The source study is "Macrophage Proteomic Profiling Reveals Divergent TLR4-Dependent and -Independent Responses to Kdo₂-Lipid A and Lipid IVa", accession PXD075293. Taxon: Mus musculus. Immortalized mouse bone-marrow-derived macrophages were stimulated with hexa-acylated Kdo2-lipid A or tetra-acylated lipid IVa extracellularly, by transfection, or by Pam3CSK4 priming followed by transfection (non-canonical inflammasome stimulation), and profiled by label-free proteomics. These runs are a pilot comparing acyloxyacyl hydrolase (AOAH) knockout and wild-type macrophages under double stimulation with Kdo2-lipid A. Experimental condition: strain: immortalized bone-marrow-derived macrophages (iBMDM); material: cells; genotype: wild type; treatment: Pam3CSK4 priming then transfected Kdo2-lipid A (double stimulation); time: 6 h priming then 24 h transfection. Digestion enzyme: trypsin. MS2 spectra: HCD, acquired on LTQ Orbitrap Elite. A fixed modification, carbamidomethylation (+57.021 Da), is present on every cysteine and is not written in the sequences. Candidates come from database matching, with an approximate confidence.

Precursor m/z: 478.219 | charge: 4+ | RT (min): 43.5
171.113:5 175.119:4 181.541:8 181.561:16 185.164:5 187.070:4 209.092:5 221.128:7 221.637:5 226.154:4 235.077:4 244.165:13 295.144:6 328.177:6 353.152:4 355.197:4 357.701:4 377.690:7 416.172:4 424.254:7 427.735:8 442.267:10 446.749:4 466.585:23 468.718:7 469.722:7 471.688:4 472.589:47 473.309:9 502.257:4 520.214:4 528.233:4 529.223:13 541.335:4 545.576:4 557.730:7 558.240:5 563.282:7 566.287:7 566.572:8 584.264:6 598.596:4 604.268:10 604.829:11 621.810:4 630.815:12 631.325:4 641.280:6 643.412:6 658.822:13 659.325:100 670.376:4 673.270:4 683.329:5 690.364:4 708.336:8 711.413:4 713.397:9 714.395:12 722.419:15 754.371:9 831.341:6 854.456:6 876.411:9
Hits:
1. VLDHAM[Oxidation]IGPEGTDNCHK 90%
Modified residues: oxidation on M6; Formula: C78H124N24O28S2; Calculated mass: 1908.8458 Da; Matched intensity: 14%; Precursor neutral mass: 1908.847 Da; Order not shown by the fragments: H4-M6, P9-E10, G11-T12, N14-K17
Peak annotations: 529.22 y9++, 604.27 y16+++, 566.57 y15+++, 557.73 y10++, 831.34 y7, 185.16 a2, 558.24 y4, 683.33 b6, 471.69 y8-H2O++, 528.23 y14+++, 520.21 y9-H2O++, 416.17 y7++, 673.27 y5, 353.15 y9+++
Another precursor seems to contribute: QPPKEPSEVPTPK (3+, m/z 478.59): 244.17 y2, 442.27 y4, 541.34 y5, 670.38 y6, 854.46 y8